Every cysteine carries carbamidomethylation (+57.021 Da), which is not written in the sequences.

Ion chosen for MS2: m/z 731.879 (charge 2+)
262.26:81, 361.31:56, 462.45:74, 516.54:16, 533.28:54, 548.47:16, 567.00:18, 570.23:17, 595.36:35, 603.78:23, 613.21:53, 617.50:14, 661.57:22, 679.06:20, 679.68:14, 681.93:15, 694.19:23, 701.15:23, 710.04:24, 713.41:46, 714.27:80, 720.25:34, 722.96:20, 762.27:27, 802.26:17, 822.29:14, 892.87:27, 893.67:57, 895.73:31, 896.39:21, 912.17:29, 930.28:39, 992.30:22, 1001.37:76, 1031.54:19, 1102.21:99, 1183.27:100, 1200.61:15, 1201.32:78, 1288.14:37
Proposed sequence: DIELVMTQATVSR
Match confidence: very high
Mods: none | Elemental formula: C61H107N17O22S | Cleavages seen: 8 of 12 | Precursor neutral mass: 1461.743 Da
Annotation:
y2	262.26
y3	361.31
y4	462.45
y5	533.28
y7	762.27
y8	893.67
y9	992.30
b5	570.23
b6	701.15
b7	802.26
b8	930.28
b9	1001.37
b11	1201.32
p-H2O²⁺	722.96

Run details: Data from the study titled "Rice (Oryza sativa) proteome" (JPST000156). Sample: Oryza sativa. Sample conditions: material: undifferentiated cultured cells; extract: tryptic digest; fraction: IEF fraction 1. The digestion used trypsin. Measurements were performed with LTQ Orbitrap as the instrument. Fragments were measured at unit resolution, so match them within 0.5 m/z.